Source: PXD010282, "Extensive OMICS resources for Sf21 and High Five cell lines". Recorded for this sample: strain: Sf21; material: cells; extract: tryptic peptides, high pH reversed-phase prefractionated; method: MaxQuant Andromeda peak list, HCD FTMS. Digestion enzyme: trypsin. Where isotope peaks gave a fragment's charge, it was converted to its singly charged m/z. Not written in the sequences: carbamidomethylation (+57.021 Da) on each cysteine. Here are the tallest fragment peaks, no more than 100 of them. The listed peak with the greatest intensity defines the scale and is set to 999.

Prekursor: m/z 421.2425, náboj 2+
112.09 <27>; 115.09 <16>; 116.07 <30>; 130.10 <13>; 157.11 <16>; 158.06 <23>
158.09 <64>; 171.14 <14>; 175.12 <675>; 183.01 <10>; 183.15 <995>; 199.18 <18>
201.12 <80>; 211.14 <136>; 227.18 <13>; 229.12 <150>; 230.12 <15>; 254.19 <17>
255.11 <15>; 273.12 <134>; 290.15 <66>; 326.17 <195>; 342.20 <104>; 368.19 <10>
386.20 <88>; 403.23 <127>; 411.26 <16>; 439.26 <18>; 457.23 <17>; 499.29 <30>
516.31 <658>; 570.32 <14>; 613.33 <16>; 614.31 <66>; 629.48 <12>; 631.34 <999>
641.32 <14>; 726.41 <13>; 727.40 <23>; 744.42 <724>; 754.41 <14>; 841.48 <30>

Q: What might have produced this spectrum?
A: PLDLLDR (near certain, 99%)

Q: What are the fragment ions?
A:
m/z 112.09: Imm-R-17
m/z 157.11: y1-18
m/z 158.09: y1-17
m/z 175.12: y1
m/z 183.15: a2
m/z 199.18: int LL-28
m/z 201.12: int LD-28
m/z 211.14: b2
m/z 227.18: int LL
m/z 229.12: int LD
m/z 273.12: y2-17
m/z 290.15: y2
m/z 326.17: b3
m/z 342.20: int LDL
m/z 386.20: y3-17
m/z 403.23: y3
m/z 411.26: a4
m/z 439.26: b4
m/z 457.23: int DLLD
m/z 499.29: y4-17
m/z 516.31: y4
m/z 613.33: y5-18
m/z 614.31: y5-17
m/z 631.34: y5
m/z 726.41: y6-18
m/z 727.40: y6-17
m/z 744.42: y6
m/z 841.48: prec

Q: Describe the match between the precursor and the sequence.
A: Calculation gives m/z 421.2425, hence an error of -0.1 ppm.

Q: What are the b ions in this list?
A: b2, b3 and b4.